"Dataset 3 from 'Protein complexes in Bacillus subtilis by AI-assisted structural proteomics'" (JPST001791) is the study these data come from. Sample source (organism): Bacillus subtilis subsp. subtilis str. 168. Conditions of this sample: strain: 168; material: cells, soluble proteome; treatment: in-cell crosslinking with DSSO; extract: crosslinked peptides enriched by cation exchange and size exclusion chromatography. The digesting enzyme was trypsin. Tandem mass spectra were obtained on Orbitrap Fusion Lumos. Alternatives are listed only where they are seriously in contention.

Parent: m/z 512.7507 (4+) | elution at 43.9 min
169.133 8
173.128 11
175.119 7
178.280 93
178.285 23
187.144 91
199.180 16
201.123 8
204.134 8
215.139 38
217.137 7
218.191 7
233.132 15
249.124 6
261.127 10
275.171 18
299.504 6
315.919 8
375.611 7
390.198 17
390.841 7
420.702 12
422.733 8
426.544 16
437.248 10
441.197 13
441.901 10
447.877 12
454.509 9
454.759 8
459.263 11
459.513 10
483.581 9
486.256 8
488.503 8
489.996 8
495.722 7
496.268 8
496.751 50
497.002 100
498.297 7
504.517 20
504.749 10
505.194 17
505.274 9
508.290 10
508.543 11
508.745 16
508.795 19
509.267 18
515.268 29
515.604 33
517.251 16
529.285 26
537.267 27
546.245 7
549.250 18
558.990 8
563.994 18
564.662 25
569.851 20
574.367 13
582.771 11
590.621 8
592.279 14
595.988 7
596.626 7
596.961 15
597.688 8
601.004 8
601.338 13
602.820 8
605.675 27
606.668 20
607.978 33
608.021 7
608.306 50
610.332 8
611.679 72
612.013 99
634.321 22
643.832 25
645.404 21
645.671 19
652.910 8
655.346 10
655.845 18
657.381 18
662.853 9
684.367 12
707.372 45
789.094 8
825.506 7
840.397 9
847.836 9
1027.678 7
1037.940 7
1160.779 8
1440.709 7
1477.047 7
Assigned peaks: 204.134 [y2 +GK]; 275.171 [y3 +A]; 390.198 [y4 +D]; 537.267 [y5 +F]; 608.306 [y6 +A]; 707.372 [y7 +V]; 643.832 [y12²⁺]; 515.268 [y14³⁺ +EK]; 596.626 [y16³⁺ +ED]; 634.321 [y17³⁺ +L]; 261.127 [b2 +M[+15.9949]L]; 505.194 [b4 +ED]; 549.250 [b9²⁺]; 447.877 [b11³⁺ +ML]; 441.197 [b4-CH4SO]; 233.132 [a2]; 496.751 [prec-CH4SO⁴⁺]; 497.002 [prec-CH4SO⁴⁺ iso1]; 515.604 [y14³⁺ iso1]; 596.961 [y16³⁺ iso1]
Possible identities:
  M[+15.9949]LEDEKPTHMLVAFDAGK | 99%
Mods: oxidation on M1
Molecular formula: C89H142N22O29S2
Share of listed intensity explained: 30%
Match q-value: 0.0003
Protein match: DNA polymerase I (polA, O34996)
Location: 47-64
Protein's organism: Bacillus subtilis
Precursor neutral mass: 2046.974 Da